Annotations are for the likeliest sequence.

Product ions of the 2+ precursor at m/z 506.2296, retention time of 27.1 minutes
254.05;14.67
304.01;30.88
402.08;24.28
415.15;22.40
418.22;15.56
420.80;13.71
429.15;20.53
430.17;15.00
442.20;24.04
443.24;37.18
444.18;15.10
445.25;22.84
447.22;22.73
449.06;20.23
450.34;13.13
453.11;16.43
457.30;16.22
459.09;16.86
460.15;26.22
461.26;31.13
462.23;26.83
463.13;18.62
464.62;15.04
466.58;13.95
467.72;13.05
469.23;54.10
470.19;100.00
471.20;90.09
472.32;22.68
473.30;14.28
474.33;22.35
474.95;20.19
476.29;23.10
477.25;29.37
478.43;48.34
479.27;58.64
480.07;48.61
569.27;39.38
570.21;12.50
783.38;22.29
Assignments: y3+ +NT[Phospho]R = 470.19; y4+ +V = 569.27; y6+ +DV = 783.38; b4+ = 443.24; y3-NH3+ = 453.11; prec-H3PO4++ = 457.30; b4+ M+1 = 444.18
Top candidate: IDDVVNT[Phospho]R (98%)
Precursor error: +1.2 ppm; Matched intensity: 22%; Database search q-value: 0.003; Organism: Homo sapiens

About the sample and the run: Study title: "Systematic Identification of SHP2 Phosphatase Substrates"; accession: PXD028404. The sample material stems from Homo sapiens. Sample conditions: strain: HEK293 SHP2 knockout; material: cells; genotype: SHP2 C459S/D425A substrate-trapping mutant; treatment: EGF; extract: global, PT66 phosphotyrosine antibody and PolyMAC enrichment. The digestion used trypsin. Which instrument and fragmentation? LTQ Orbitrap Velos and CID. MS2 resolution: low (0.5 m/z tolerance).